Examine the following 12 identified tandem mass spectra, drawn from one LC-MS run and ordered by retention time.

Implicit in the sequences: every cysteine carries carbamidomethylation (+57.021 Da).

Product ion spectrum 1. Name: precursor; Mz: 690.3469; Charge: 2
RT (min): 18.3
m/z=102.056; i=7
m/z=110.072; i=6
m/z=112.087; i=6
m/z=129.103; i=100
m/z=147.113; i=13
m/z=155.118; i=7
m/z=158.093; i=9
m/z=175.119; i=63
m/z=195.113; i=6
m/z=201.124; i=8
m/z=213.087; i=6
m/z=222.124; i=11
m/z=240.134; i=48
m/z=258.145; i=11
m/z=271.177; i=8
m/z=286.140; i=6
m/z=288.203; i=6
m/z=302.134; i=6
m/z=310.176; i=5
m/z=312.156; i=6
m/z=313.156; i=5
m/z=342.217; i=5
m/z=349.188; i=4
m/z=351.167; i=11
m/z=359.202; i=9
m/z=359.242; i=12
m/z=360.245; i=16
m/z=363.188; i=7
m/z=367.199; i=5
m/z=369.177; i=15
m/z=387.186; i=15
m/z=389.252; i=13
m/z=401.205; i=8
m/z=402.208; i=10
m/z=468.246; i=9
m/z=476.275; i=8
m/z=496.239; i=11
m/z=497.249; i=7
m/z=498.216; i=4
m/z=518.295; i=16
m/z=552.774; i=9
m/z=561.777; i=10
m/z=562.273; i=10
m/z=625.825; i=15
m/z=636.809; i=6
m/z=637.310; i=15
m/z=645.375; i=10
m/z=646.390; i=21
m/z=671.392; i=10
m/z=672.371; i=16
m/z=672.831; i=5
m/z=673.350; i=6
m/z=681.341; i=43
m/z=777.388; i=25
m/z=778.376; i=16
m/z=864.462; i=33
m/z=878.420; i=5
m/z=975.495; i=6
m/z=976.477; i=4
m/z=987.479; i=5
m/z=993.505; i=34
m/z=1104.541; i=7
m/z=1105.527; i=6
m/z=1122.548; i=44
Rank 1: EKEESMKETLR
Confidence in the match: 0.99
Assigned peaks: y1 +R = 175.119, y2 +L = 288.203, y3 +T = 389.252, y4 +E = 518.295, y5 +K = 646.390, y7 +SM = 864.462, y8 +E = 993.505, y9 +E = 1122.548, y9^2+ = 561.777, y10^2+ +K = 625.825, b2 +EK = 258.145, b3 +E = 387.186, b5^2+ +ES = 302.134, y1-NH3 = 158.093, y2-NH3 = 271.177, y8-H2O = 975.495, y8-NH3 = 976.477, y9-H2O = 1104.541, y9-NH3 = 1105.527, y9-H2O^2+ = 552.774, b2-H2O = 240.134, b3-H2O = 369.177, b4-H2O = 498.216, a1 = 102.056, precursor-H2O^2+ = 681.341, immonium R-NH3 = 112.087

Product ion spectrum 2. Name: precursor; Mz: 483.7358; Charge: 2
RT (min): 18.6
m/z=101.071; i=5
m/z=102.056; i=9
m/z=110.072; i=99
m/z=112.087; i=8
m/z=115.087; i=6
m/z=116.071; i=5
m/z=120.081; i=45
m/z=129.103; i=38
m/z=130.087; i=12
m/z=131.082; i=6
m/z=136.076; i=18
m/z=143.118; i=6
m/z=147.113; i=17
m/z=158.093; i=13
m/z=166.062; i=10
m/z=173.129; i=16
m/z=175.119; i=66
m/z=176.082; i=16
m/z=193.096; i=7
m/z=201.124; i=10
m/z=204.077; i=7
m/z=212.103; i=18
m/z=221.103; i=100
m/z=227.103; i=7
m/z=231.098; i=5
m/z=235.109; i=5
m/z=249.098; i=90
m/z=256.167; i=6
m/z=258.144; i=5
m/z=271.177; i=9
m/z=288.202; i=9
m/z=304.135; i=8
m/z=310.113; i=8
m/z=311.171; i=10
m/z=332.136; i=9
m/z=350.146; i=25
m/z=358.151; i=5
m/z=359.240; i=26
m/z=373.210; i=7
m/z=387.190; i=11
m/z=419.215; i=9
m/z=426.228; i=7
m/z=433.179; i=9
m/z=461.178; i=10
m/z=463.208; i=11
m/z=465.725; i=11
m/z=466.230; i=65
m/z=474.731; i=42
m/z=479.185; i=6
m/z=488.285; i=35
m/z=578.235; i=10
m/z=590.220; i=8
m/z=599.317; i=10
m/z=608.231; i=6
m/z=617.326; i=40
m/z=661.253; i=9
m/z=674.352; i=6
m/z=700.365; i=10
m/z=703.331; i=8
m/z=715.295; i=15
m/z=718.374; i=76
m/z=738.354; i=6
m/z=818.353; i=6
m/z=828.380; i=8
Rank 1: (-17.03)-QHTEEAIR
Confidence in the match: 0.99
Source protein: Myosin light chain kinase, smooth muscle (MYLK, Q15746)
Assigned peaks: y1 +R = 175.119, y2 +I = 288.202, y3 +A = 359.240, y4 +E = 488.285, y5 +E = 617.326, y6 +T = 718.374, b2 +(-17.03)-QH = 249.098, b3 +T = 350.146, b4 +E = 479.185, b5 +E = 608.231, y1-NH3 = 158.093, y2-NH3 = 271.177, y5-H2O = 599.317, y6-H2O = 700.365, y7-H2O^2+ = 419.215, b3-H2O = 332.136, b4-H2O = 461.178, b5-H2O = 590.220, b6-H2O = 661.253, a2 = 221.103, precursor-H2O^2+ = 474.731, int(TE) = 231.098, immonium Q = 101.071, immonium E = 102.056, immonium H = 110.072, immonium R-NH3 = 112.087

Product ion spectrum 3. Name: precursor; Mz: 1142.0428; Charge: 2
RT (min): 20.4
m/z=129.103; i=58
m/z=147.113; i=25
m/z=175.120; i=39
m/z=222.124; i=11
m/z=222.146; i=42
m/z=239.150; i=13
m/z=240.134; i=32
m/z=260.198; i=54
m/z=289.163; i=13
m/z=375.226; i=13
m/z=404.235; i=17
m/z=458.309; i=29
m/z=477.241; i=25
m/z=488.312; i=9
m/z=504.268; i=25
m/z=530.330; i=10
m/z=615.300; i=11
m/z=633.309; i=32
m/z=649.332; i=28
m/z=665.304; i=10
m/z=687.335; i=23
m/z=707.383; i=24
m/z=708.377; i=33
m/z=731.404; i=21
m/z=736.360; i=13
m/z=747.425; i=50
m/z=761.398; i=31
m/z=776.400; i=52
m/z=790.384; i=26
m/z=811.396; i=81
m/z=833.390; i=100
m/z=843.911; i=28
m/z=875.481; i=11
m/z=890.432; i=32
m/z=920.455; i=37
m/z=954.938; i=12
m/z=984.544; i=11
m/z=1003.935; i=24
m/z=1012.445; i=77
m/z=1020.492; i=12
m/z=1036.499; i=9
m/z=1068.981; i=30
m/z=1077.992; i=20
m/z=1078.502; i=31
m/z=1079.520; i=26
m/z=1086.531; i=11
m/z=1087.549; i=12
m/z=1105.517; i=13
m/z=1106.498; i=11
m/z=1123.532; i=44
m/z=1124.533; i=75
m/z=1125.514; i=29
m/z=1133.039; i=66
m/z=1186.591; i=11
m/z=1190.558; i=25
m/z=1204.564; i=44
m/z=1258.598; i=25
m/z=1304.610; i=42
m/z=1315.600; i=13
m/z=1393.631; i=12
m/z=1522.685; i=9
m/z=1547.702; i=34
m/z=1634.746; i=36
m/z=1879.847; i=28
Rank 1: KQFSSASSQQGQEEKEEDLK
Confidence in the match: 0.99
Source protein: Translation initiation factor eIF2B subunit gamma (EIF2B3, Q9NR50)
Assigned peaks: y1 +K = 147.113, y2 +L = 260.198, y3 +D = 375.226, y4 +E = 504.268, y5 +E = 633.309, y6 +K = 761.398, y7 +E = 890.432, y10 +GQE = 1204.564, y13 +SQQ = 1547.702, y14 +S = 1634.746, y17 +SSA = 1879.847, y19^2+ +QF = 1077.992, b3 +KQF = 404.235, b6 +SSA = 649.332, b7 +S = 736.360, b10 +SQQ = 1079.520, b13 +GQE = 1393.631, b14 +E = 1522.685, b17^2+ +KEE = 954.938, b18^2+ +D = 1012.445, b19^2+ +L = 1068.981, y1-H2O = 129.103, y5-H2O = 615.300, y11-NH3 = 1315.600, b2-H2O = 239.150, b2-NH3 = 240.134, b18-NH3^2+ = 1003.935, precursor-H2O^2+ = 1133.039, y19^2+ iso1 = 1078.502

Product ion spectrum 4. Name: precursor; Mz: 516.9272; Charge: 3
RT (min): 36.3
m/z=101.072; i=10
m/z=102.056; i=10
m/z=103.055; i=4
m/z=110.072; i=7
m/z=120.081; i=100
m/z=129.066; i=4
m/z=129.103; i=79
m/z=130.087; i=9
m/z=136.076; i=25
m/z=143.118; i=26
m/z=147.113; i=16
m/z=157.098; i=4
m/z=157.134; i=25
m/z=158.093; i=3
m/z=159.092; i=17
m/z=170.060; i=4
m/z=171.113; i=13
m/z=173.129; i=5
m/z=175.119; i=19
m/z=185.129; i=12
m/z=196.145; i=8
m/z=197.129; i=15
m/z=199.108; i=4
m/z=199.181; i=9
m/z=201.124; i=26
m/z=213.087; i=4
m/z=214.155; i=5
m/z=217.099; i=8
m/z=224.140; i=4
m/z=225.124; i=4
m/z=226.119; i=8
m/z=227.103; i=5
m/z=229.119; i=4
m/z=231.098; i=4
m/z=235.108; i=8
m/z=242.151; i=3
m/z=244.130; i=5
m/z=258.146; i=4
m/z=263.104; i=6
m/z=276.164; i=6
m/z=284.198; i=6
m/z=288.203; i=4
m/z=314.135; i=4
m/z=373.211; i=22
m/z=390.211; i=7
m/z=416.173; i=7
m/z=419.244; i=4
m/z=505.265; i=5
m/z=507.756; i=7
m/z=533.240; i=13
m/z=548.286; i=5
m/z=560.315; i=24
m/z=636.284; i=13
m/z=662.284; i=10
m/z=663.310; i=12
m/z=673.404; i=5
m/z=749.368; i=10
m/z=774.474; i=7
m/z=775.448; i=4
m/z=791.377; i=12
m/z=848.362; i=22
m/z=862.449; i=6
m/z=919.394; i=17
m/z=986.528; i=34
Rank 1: FDGN(+0.98)KPDTLGLNTR
Confidence in the match: 0.98
Assigned peaks: y1 +R = 175.119, y2 +T = 276.164, y3 +N = 390.211, y5 +GL = 560.315, y6 +L = 673.404, y9 +PDT = 986.528, b2 +FD = 263.104, y1-NH3 = 158.093, a2 = 235.108, int(LGL) = 284.198, int(PDT) = 314.135, immonium F = 120.081

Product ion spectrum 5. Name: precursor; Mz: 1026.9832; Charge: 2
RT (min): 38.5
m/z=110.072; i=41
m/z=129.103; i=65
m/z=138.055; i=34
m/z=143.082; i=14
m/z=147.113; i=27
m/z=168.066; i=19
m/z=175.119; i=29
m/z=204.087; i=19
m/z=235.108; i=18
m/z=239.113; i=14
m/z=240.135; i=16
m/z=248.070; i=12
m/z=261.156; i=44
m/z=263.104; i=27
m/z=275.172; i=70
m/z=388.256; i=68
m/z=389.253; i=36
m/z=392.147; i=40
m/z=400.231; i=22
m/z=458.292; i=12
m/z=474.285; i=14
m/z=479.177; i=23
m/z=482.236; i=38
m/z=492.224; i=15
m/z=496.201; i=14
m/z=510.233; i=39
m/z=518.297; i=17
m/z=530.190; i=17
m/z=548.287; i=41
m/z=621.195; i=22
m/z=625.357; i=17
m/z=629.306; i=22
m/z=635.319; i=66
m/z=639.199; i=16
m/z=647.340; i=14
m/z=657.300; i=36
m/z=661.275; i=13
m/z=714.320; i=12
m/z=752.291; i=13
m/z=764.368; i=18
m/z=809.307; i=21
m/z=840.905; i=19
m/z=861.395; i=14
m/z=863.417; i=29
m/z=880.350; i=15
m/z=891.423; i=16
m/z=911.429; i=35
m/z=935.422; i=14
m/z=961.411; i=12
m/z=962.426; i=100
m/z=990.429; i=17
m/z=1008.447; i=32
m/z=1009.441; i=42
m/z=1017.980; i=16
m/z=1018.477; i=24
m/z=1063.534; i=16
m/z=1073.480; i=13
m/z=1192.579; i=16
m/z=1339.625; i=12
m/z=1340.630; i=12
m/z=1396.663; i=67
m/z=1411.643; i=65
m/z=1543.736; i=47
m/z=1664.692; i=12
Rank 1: AAETHFGFETVSEEEKGGK
Confidence in the match: 0.99
Source protein: 2-methoxy-6-polyprenyl-1,4-benzoquinol methylase, mitochondrial (COQ5, Q5HYK3)
Assigned peaks: y1 +K = 147.113, y3 +GG = 261.156, y4 +K = 389.253, y5 +E = 518.297, y6 +E = 647.340, y8 +SE = 863.417, y10 +TV = 1063.534, y11 +E = 1192.579, y12 +F = 1339.625, y13 +G = 1396.663, y14 +F = 1543.736, y15^2+ +H = 840.905, y16^2+ +T = 891.423, b2 +AA = 143.082, b5 +ETH = 510.233, b6 +F = 657.300, b7 +G = 714.320, b8 +F = 861.395, b9 +E = 990.429, b15 = 1664.692, y1-H2O = 129.103, b5-H2O = 492.224, b10-H2O = 1073.480, a5 = 482.236, a6 = 629.306, precursor-H2O^2+ = 1017.980, precursor-NH3^2+ = 1018.477, immonium H = 110.072, y12 iso1 = 1340.630

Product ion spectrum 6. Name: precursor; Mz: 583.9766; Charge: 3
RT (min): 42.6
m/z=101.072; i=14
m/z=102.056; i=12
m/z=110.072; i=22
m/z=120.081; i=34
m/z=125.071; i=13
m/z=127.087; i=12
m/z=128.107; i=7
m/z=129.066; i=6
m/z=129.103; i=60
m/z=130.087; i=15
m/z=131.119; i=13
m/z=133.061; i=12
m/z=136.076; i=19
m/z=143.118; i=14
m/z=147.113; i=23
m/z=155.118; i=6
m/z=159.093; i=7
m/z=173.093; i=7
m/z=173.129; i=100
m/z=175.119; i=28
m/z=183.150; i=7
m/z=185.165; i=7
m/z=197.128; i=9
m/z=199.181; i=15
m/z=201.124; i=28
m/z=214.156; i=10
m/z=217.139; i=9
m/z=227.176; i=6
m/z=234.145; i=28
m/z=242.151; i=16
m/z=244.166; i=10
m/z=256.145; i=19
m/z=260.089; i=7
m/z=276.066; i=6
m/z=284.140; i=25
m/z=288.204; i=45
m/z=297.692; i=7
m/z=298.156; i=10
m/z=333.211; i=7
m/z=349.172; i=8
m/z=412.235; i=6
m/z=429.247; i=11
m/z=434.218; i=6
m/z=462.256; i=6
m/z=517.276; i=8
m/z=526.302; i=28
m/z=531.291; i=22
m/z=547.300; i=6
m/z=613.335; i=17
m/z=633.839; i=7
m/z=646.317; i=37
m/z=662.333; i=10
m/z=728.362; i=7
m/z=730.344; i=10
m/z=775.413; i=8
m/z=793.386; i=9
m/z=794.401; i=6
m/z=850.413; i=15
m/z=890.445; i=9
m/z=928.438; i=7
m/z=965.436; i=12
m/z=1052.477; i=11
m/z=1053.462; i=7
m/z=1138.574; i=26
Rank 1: TVPWKPLAEDSPPGQK
Confidence in the match: 0.99
Source protein: GPI alpha-1,6-mannosyltransferase 2 (PIGV, Q9NUD9)
Assigned peaks: y1 +K = 147.113, y4 +PGQ = 429.247, y5 +P = 526.302, y6 +S = 613.335, y7 +D = 728.362, y9 +AE = 928.438, y11 +PL = 1138.574, y12^2+ +K = 633.839, y14^2+ +PW = 775.413, y14^3+ = 517.276, b2 +TV = 201.124, y1-H2O = 129.103, y1-NH3 = 130.087, a2 = 173.129, int(PWK) = 412.235, immonium Q = 101.072, immonium E = 102.056, immonium W = 159.093

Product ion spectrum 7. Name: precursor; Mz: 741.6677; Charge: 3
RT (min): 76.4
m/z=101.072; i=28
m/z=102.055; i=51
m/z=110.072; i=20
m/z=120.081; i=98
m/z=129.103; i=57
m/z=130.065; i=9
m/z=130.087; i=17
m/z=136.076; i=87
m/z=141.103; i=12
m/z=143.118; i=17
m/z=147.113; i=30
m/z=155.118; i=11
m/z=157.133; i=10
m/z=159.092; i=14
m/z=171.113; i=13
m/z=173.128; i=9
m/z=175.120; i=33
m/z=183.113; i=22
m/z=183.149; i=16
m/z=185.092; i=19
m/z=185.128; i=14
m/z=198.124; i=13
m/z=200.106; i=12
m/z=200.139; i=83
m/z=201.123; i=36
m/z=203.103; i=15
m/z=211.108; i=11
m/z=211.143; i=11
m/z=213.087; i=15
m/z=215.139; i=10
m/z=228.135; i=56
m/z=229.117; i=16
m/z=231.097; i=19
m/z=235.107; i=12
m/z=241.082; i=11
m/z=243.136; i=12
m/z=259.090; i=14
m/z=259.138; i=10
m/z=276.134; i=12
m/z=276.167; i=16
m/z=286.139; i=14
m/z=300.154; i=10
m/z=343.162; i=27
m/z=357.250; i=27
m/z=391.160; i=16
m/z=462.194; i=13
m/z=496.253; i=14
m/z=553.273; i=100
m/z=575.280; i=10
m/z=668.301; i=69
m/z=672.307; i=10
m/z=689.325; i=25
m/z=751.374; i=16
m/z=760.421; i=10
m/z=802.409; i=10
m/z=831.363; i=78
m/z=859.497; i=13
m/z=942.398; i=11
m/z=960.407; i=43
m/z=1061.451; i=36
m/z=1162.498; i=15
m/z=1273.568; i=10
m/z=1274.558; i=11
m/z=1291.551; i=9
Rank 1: NLDFQALEETTEYDGGYTR isolated at M+1
Confidence in the match: 0.90
Source protein: Ubiquitin-protein ligase E3A (UBE3A, Q05086)
Assigned peaks: y1 +R = 175.120, y2 +T = 276.167, y4 +GY = 496.253, y5 +G = 553.273, y6 +D = 668.301, y7 +Y = 831.363, y8 +E = 960.407, y9 +T = 1061.451, y10 +T = 1162.498, y11 +E = 1291.551, b2 +NL = 228.135, b3 +D = 343.162, b6 +FQA = 689.325, b7 +L = 802.409, y2-NH3 = 259.138, y8-H2O = 942.398, b2-NH3 = 211.108, a2 = 200.139, int(AL-CO) = 157.133, int(TT-H2O) = 185.092, int(AL) = 185.128, int(LD-CO) = 201.123, int(TT) = 203.103, int(ET-H2O) = 213.087, int(LE-CO) = 215.139, int(LD) = 229.117, int(ET) = 231.097, int(EE-H2O) = 241.082, int(LE) = 243.136, int(EE) = 259.090, int(FQ) = 276.134, int(DFQ) = 391.160, immonium Q = 101.072, immonium E = 102.055, immonium F = 120.081, immonium Y = 136.076

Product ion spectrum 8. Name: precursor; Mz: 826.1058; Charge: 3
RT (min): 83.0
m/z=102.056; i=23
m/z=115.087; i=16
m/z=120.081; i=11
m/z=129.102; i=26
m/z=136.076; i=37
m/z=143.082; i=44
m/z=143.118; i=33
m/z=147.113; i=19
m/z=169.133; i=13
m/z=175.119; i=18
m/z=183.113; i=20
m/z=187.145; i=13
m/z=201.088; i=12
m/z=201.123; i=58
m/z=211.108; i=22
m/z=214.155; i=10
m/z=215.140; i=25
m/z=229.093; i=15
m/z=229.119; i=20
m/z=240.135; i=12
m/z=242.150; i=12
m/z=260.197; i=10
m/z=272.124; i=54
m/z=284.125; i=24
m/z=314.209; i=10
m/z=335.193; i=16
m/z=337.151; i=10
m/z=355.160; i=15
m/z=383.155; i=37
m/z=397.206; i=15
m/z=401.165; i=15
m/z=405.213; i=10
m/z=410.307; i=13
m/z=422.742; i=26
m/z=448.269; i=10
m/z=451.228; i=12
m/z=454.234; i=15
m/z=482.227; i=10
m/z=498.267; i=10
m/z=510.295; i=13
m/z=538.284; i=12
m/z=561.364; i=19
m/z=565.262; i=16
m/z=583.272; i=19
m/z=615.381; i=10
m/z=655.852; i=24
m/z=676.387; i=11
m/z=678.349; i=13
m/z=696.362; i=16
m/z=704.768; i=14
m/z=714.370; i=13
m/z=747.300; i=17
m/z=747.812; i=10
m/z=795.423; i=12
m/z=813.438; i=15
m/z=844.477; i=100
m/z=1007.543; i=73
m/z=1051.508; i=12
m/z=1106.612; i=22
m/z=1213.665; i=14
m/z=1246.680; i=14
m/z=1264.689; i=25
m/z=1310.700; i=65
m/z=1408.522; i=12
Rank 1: EVGDVTIVVNNAGTVYPADLLSTK isolated at M+1
Confidence in the match: 0.90
Source protein: 17-beta-hydroxysteroid dehydrogenase 13 (HSD17B13, Q7Z5P4)
Assigned peaks: y1 +K = 147.113, y3 +ST = 335.193, y5 +LL = 561.364, y6 +D = 676.387, y8 +PA = 844.477, y8^2+ = 422.742, y9 +Y = 1007.543, y10 +V = 1106.612, y12 +GT = 1264.689, b2 +EV = 229.119, b4 +GD = 401.165, b7 +VTI = 714.370, b8 +V = 813.438, y1-H2O = 129.102, y12-H2O = 1246.680, b2-H2O = 211.108, b4-H2O = 383.155, b5-H2O = 482.227, b6-H2O = 583.272, b7-H2O = 696.362, b8-H2O = 795.423, a1 = 102.056, a2 = 201.123, int(TI-CO) = 187.145, int(TI) = 215.140, int(NN) = 229.093, int(VGD) = 272.124, int(PAD) = 284.125, int(VTI) = 314.209, int(PADL) = 397.206, int(PADLL) = 510.295, immonium Y = 136.076

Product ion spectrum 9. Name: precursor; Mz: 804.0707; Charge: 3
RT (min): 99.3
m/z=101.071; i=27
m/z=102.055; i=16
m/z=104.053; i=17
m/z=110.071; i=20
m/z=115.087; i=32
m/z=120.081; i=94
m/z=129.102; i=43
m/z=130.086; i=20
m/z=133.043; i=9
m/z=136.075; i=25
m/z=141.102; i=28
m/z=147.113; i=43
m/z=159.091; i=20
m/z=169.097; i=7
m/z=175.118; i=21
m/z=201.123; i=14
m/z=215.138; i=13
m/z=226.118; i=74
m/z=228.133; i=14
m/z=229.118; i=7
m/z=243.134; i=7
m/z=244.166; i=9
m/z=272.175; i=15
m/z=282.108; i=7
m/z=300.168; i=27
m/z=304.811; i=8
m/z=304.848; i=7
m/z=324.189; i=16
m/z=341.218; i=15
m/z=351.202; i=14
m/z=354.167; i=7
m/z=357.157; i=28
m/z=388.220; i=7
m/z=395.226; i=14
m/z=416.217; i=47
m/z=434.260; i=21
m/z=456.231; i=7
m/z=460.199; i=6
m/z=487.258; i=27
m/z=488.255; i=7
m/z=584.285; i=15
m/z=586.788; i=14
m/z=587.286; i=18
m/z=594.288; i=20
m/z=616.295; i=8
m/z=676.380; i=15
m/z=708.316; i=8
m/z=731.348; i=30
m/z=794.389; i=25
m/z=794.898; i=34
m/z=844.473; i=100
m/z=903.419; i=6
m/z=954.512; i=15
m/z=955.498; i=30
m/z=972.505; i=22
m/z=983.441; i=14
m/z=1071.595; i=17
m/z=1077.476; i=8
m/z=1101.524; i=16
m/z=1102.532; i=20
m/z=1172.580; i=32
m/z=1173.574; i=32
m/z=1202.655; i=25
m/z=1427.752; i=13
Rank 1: LWCTFFQPQMVQPALESSLK
Confidence in the match: 0.99
Source protein: Aldo-keto reductase family 1 member C4 (AKR1C4, P17516)
Assigned peaks: y1 +K = 147.113, y4 +SSL = 434.260, y6 +LE = 676.380, y8 +PA = 844.473, y10 +VQ = 1071.595, y11 +M = 1202.655, y13 +PQ = 1427.752, b2 +LW = 300.168, b3 +C = 460.199, b5 +TF = 708.316, b7 +FQ = 983.441, y1-H2O = 129.102, y1-NH3 = 130.086, y9-H2O = 954.512, y9-NH3 = 955.498, a2 = 272.175, int(PQM) = 357.157, int(PQMVQ) = 584.285, immonium Q = 101.071, immonium E = 102.055, immonium M = 104.053, immonium F = 120.081, immonium C(cam) = 133.043, immonium W = 159.091

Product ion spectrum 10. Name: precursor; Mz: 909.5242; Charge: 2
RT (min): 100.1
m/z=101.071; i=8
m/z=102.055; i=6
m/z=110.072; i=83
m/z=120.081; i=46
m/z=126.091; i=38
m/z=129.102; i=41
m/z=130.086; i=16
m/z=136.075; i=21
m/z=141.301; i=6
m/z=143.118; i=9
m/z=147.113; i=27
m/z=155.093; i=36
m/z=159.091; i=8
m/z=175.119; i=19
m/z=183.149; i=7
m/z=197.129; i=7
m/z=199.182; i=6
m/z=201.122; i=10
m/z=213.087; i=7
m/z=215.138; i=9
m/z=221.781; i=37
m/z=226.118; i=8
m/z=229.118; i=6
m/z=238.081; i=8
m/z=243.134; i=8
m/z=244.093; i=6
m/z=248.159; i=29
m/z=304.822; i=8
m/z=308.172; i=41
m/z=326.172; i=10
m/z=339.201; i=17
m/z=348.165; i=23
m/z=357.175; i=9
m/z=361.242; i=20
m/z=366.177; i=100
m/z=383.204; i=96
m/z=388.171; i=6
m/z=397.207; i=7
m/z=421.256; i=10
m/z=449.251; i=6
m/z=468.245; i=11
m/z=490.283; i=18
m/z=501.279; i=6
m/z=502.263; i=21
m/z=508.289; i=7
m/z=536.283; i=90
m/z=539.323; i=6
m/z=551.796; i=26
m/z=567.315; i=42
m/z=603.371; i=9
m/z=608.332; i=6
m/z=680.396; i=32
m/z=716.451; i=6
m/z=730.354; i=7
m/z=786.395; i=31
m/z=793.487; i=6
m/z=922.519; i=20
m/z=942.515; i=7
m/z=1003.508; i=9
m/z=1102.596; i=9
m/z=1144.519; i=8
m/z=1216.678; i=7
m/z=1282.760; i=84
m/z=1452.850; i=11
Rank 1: DLHK(+42.01)PIQEVIIELTK
Confidence in the match: 0.95
Source protein: All-trans-retinol dehydrogenase [NAD(+)] ADH4 (ADH4, P08319)
Assigned peaks: y1 +K = 147.113, y2 +T = 248.159, y3 +L = 361.242, y4 +E = 490.283, y5 +I = 603.371, y6 +I = 716.451, y11 = 1282.760, y12 +K(+42.01) = 1452.850, b2 +DL = 229.118, b3 +H = 366.177, b4 +K(+42.01) = 536.283, b8 = 1003.508, b8^2+ = 502.263, b9 +V = 1102.596, b9^2+ = 551.796, b10^2+ +I = 608.332, y1-H2O = 129.102, y1-NH3 = 130.086, b3-H2O = 348.165, a2 = 201.122, a4 = 508.289, int(LT-H2O) = 197.129, int(LT) = 215.138, int(IE) = 243.134, int(HK(+42.01)) = 308.172, int(PIQ) = 339.201, int(QEV) = 357.175, int(LHK(+42.01)) = 421.256, int(PIQE) = 468.245, int(PIQEV) = 567.315, int(PIQEVI) = 680.396, immonium Q = 101.071, immonium E = 102.055, immonium H = 110.072, immonium K(ac)-NH3 = 126.091, immonium K(ac) = 143.118

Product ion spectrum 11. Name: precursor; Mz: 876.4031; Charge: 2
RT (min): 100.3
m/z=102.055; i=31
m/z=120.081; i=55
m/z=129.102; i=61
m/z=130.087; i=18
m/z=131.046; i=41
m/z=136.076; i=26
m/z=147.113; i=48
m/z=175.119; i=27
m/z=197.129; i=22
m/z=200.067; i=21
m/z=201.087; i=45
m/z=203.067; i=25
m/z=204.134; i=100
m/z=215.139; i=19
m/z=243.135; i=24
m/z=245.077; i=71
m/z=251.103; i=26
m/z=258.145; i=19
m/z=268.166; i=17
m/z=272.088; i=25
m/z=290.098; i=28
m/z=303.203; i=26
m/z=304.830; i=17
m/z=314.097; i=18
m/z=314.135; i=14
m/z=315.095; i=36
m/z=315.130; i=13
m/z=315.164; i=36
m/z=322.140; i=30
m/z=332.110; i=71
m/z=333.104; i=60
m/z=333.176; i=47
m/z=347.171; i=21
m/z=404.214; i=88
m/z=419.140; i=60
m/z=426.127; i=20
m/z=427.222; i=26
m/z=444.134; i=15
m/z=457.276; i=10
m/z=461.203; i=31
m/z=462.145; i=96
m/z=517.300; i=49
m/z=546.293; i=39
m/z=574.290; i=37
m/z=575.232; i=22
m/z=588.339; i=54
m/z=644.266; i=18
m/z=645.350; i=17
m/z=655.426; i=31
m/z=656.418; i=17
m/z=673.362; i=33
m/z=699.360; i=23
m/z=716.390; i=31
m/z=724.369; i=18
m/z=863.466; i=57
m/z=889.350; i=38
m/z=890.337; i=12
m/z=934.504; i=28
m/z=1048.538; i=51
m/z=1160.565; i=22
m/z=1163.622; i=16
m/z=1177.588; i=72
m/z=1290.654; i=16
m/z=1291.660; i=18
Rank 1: (+43.01)-SSDEIENAFQALAEGK
Confidence in the match: 0.90
Source protein: Spectrin alpha chain, erythrocytic 1 (SPTA1, P02549)
Assigned peaks: y1 +K = 147.113, y2 +G = 204.134, y3 +E = 333.176, y4 +A = 404.214, y5 +L = 517.300, y6 +A = 588.339, y7 +Q = 716.390, y8 +F = 863.466, y9 +A = 934.504, y10 +N = 1048.538, y11 +E = 1177.588, y12 +I = 1290.654, b1 +(+43.01)-S = 131.046, b3 +SD = 333.104, b4 +E = 462.145, b5 +I = 575.232, b8 +ENA = 889.350, y1-H2O = 129.102, y1-NH3 = 130.087, y3-H2O = 315.164, y7-NH3 = 699.360, y11-NH3 = 1160.565, b2-H2O = 200.067, b3-H2O = 315.095, b4-H2O = 444.134, int(AE) = 201.087, int(SD) = 203.067, int(EI-CO) = 215.139, int(EI) = 243.135, int(DE) = 245.077, int(SDE-H2O) = 314.097, int(ENA) = 315.130, int(SDE) = 332.110, int(AFQ) = 347.171, immonium E = 102.055, immonium F = 120.081, y12 iso1 = 1291.660

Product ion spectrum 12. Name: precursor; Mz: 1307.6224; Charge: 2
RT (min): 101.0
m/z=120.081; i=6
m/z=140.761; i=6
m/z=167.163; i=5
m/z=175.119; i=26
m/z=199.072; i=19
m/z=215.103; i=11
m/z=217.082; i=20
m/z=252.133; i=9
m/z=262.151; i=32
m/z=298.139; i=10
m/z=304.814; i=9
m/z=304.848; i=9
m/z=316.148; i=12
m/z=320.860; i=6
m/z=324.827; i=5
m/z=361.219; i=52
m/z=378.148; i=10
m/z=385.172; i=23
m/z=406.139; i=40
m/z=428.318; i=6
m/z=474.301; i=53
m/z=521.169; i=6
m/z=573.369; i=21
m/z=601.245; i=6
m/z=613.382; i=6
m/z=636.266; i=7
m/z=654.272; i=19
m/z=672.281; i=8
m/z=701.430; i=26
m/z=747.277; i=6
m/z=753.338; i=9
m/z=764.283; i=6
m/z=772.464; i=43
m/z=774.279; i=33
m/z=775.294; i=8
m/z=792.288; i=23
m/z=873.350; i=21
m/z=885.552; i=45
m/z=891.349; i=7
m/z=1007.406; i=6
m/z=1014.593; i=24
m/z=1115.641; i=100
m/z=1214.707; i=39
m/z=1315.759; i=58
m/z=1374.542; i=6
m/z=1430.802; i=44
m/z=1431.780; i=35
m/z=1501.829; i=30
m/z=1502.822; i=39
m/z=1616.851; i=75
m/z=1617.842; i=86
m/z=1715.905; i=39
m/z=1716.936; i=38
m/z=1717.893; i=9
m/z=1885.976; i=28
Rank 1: (+42.01)-CYVDMSTVDADTVTELAQVIVSR
Confidence in the match: 0.99
Source protein: Cytokine-like nuclear factor N-PAC (GLYR1, Q49A26)
Assigned peaks: y1 +R = 175.119, y2 +S = 262.151, y3 +V = 361.219, y4 +I = 474.301, y5 +V = 573.369, y6 +Q = 701.430, y7 +A = 772.464, y8 +L = 885.552, y9 +E = 1014.593, y10 +T = 1115.641, y11 +V = 1214.707, y12 +T = 1315.759, y14 +AD = 1501.829, y15 +D = 1616.851, y16 +V = 1715.905, y18-H2O = 1885.976, int(DT-H2O) = 199.072, int(VD) = 215.103, int(DT) = 217.082, int(TVD-H2O) = 298.139, int(TVD) = 316.148, y14 iso1 = 1502.822, y15 iso1 = 1617.842

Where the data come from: The sample material stems from Homo sapiens. Digestion enzyme: trypsin. Ions fragmented via HCD.